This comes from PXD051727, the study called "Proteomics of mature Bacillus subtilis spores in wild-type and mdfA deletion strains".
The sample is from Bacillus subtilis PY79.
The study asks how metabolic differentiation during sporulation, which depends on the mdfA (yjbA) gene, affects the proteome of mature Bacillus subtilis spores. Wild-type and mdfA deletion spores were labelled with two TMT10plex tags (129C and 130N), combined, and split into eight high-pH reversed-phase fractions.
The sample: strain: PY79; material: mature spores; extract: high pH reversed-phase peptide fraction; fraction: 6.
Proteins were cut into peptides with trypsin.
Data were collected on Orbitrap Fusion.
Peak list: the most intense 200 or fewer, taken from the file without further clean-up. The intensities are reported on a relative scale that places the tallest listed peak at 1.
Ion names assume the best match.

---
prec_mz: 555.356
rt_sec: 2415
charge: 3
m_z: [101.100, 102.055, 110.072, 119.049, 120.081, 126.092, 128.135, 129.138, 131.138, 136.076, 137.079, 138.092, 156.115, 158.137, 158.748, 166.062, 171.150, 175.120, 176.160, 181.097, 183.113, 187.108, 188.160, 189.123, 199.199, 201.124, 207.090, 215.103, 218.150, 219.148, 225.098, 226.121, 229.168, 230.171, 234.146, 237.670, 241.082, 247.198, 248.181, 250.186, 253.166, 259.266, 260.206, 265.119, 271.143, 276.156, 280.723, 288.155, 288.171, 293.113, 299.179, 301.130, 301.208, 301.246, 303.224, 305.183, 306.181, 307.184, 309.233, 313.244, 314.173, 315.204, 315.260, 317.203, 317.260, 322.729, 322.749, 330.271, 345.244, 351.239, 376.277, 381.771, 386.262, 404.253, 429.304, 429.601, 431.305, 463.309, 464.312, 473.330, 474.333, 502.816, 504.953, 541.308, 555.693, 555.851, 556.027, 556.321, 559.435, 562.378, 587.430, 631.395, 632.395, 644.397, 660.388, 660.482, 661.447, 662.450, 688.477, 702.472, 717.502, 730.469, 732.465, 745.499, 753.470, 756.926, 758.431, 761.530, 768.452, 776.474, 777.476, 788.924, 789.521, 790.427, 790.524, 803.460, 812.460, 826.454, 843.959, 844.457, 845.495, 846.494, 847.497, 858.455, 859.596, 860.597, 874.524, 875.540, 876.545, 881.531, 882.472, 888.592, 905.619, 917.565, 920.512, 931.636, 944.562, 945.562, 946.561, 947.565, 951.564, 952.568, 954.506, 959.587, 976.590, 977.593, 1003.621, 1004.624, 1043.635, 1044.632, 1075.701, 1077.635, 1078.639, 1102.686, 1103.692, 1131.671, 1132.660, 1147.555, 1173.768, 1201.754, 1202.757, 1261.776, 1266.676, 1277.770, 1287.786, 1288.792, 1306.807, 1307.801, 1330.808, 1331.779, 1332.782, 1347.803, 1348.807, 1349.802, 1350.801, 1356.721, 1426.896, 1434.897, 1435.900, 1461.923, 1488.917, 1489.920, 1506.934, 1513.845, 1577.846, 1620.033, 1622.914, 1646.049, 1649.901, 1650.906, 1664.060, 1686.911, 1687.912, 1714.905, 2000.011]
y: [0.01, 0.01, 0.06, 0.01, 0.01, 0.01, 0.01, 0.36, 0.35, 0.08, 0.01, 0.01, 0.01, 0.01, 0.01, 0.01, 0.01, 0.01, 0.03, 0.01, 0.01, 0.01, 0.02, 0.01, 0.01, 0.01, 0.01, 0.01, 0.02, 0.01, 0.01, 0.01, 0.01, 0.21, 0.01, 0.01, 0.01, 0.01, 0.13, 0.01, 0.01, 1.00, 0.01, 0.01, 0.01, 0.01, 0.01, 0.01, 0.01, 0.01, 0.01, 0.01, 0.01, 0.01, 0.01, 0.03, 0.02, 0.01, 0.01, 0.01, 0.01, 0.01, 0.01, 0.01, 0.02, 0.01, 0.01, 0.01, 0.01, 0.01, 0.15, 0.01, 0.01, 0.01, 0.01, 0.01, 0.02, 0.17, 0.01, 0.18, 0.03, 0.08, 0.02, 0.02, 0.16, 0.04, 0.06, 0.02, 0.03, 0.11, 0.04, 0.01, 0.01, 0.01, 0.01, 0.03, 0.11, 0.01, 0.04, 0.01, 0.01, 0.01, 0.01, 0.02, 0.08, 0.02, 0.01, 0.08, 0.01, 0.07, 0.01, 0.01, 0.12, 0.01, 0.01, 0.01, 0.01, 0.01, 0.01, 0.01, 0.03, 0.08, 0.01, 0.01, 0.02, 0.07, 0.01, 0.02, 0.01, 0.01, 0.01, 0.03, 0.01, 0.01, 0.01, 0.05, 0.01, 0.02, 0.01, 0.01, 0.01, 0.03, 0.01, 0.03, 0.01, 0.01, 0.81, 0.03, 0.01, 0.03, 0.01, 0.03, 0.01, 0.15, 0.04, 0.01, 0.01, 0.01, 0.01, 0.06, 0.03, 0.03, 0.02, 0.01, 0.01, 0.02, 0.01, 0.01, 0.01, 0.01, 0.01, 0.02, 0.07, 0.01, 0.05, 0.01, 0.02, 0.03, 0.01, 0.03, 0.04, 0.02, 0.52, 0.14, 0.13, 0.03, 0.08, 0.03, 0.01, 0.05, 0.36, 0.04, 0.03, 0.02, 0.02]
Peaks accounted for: {"128.135": "reporter ion", "129.138": "reporter ion", "131.138": "reporter ion", "230.171": "cleaved tag", "314.173": "internal-VDV", "376.277": "y1+", "386.262": "b3-H2O++", "463.309": "y2+", "464.312": "y2+ iso1", "559.435": "a1+", "562.378": "y3+", "587.430": "b1+", "660.482": "a2+", "661.447": "y4+", "662.450": "y4+ iso1", "688.477": "b2+", "761.530": "a3+", "776.474": "y5+", "777.476": "y5+ iso1", "789.521": "b3+", "790.524": "b3+ iso1", "860.597": "a4+", "875.540": "y6+", "876.545": "y6+ iso1", "888.592": "b4+", "976.590": "y7+", "977.593": "y7+ iso1", "1003.621": "b5+", "1004.624": "b5+ iso1", "1077.635": "y8+", "1078.639": "y8+ iso1", "1102.686": "b6+", "1103.692": "b6+ iso1", "1173.768": "a7+", "1201.754": "b7+", "1202.757": "b7+ iso1", "1288.792": "b8+", "1664.060": "prec+"}
Likeliest peptide: [+229.1629]-K[+229.1629]TTVDVVSK[+229.1629] (99%)
Matched intensity: 45%; Bonds covered: 8 of 8; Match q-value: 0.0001; Protein's organism: Bacillus subtilis; Residues the ladder does not order: none